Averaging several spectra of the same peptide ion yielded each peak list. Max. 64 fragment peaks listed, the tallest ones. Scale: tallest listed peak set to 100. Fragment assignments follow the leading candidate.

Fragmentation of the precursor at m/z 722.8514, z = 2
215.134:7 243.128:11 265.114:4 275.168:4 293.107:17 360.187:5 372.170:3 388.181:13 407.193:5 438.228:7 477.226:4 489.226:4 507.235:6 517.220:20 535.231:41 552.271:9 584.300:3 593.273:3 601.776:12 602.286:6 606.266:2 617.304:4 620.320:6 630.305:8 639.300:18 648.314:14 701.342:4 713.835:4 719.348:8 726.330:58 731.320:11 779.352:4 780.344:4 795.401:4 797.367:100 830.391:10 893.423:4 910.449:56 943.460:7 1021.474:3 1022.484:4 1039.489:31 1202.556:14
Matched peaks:
797.367,y8
726.330,y7
910.449,y9
535.231,b4
1039.489,y10
517.220,b4-H2O
639.300,y6
293.107,int. YE
648.314,b5
1202.556,y11
388.181,b3-H2O
601.776,y11++
243.128,b2
552.271,y5
630.305,b5-H2O
719.348,b6
438.228,y4
215.134,a2
602.286,y11++ iso1
620.320,a5
507.235,a4
701.342,b6-H2O
780.344,y8-NH3
713.835,p-H2O++
265.114,int. YE-CO
275.168,y3
477.226,int. YEIA
779.352,y8-H2O
1021.474,y10-H2O
Possible sequences:
- ELYEIASSNYAGK [99%]
Modifications: none; Matched intensity: 88%; Residues whose order the peaks leave open: E1-L2, A11-K13

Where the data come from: The sample was prepared from Zea mays. MS2 fragmentation method: CID.